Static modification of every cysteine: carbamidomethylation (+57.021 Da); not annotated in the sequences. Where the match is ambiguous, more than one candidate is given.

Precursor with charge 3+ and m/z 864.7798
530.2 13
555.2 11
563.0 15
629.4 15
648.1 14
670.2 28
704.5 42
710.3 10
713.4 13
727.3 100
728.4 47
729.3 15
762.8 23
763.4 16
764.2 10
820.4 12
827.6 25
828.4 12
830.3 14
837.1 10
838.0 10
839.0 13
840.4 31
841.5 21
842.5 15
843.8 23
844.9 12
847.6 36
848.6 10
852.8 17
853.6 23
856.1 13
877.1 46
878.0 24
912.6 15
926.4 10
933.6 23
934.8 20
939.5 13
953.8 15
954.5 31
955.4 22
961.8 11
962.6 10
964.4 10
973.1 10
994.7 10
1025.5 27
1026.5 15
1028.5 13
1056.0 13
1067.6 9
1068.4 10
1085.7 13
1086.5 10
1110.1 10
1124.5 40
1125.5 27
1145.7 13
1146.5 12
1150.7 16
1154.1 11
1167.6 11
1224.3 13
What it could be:
- AGGVQEDALLAVSTLVEVLGDNFM[Oxidation]K [secure]
Mods: oxidation on M24 | Error: +0.9 ppm | Intensity explained: 39% | Backbone bonds with an ion: 10 of 24 | Measured neutral mass: 2591.318 Da | Residues whose order the peaks leave open: A1-L10, S13-L15, N22-K25
Annotated peaks: y(4) (555.2); b(12)^2+ (563.0); y(5) (670.2); b(15)-H2O^2+ (704.5); b(8)-H2O or y(6)-NH3 (710.3); b(15)^2+ (713.4); y(6) (727.3); b(17)^2+ (827.6); y(7) (840.4); y(8) (939.5); b(10) (954.5); b(10) isotope (955.4); b(11) (1025.5); b(11) isotope (1026.5); y(9) (1068.4); b(12) (1124.5); b(12) isotope (1125.5); y(10) (1167.6)

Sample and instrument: Sample source (organism): Magallana gigas. Peptides were produced with trypsin as the protease. Expect fragment mass errors of up to 0.5 m/z.